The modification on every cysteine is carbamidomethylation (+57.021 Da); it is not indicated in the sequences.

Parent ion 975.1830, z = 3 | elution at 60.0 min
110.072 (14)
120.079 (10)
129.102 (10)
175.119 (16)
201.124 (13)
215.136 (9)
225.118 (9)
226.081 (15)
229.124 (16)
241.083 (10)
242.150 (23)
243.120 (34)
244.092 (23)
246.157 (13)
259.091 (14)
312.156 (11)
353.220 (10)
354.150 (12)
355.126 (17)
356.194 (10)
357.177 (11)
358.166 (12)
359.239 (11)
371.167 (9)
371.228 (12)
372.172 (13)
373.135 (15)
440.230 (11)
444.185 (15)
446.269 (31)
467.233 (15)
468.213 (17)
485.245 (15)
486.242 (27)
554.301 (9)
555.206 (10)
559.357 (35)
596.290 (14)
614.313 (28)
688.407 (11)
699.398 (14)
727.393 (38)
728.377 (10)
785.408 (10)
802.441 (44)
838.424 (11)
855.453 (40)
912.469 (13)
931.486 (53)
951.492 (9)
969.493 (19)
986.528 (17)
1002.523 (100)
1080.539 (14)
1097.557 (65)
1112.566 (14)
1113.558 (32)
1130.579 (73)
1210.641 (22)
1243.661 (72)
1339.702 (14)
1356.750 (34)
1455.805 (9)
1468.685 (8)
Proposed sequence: KLEDQLQGGQIEEVILQAENELSLAR, probability 99%
Formula: C125H211N35O45
Precursor error: -0.9 ppm
Share of listed intensity explained: 76%
Cleavages seen: 22 of 25
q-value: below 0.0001
Precursor neutral mass: 2922.527 Da
Fragment annotation: 175.119 is y1 | 246.157 is y2 | 359.239 is y3 | 446.269 is y4 | 559.357 is y5 | 688.407 is y6 | 802.441 is y7 | 931.486 is y8 | 1002.523 is y9 | 1130.579 is y10 | 1243.661 is y11 | 1356.750 is y12 | 1455.805 is y13 | 371.228 is b3 | 614.313 is b5 | 727.393 is b6 | 855.453 is b7 | 912.469 is b8 | 969.493 is b9 | 485.245 is b9^2 | 1097.557 is b10 | 1210.641 is b11 | 1339.702 is b12 | 785.408 is y7-17 | 1112.566 is y10-18 | 1113.558 is y10-17 | 353.220 is b3-18 | 838.424 is b7-17 | 951.492 is b9-18 | 1080.539 is b10-17 | 699.398 is a6 | 201.124 is internal LS | 241.083 is internal EE-18 | 242.150 is internal QL | 244.092 is internal DQ | 259.091 is internal EE | 355.126 is internal EDQ-18 | 356.194 is internal LQGG | 357.177 is internal DQL | 371.167 is internal QGGQ | 373.135 is internal EDQ

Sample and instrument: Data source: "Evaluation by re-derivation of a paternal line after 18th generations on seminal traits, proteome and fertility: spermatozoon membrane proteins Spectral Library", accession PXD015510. Sample origin: Oryctolagus cuniculus cuniculus. The sample: strain: paternal line R; material: spermatozoa. Peptides were generated by digestion with trypsin. Source instrument: TripleTOF 5600.